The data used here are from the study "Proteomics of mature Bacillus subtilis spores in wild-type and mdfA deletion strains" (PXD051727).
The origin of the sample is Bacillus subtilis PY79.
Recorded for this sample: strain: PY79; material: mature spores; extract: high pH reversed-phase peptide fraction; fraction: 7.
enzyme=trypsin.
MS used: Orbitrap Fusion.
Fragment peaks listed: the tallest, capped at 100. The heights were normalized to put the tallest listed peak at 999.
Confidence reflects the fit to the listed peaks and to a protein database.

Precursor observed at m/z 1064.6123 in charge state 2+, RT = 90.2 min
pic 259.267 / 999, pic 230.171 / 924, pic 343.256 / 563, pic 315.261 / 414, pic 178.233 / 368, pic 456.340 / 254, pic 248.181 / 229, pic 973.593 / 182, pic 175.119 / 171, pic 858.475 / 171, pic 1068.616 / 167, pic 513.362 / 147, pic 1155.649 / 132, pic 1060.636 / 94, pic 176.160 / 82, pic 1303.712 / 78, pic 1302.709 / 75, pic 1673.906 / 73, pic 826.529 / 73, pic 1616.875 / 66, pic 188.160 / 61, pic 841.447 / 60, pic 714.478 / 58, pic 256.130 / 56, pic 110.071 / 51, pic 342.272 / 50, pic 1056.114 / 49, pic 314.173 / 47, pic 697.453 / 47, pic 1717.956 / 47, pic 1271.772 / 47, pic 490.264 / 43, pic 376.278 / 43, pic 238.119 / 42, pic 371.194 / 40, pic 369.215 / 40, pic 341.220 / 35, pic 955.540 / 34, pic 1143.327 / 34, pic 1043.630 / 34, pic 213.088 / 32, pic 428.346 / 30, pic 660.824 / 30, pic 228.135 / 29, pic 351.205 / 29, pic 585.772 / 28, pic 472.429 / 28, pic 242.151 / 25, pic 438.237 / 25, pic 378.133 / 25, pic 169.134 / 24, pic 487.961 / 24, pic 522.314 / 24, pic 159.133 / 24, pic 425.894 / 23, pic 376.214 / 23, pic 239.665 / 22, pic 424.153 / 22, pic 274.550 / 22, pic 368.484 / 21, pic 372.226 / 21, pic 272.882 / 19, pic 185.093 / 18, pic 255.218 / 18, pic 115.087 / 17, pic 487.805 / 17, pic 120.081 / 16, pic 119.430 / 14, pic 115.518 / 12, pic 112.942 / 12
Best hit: (tmt)-ILGP(ox)SIFSPLPGTISVER (about even, 50%); alternatively anything else (about even, 50%)
Fragment assignments: {"175.119": "y1 +R", "490.264": "y4 +SVE", "858.475": "y8", "1068.616": "y10 +PL", "1155.649": "y11 +S", "1302.709": "y12 +F", "343.256": "b1 +(tmt)-I", "456.340": "b2 +L", "513.362": "b3 +G", "826.529": "b6 +P(ox)SI", "973.593": "b7 +F", "1060.636": "b8 +S", "841.447": "y8-NH3", "315.261": "a1", "428.346": "a2", "1056.114": "precursor-NH3 2+", "238.119": "internal-PGT-H2O", "256.130": "internal-PGT", "314.173": "internal-P(ox)SI", "369.215": "internal-LPGT", "371.194": "internal-LGP(ox)S", "120.081": "Imm-F", "230.171": "whole tag", "1303.712": "y12 isotope"}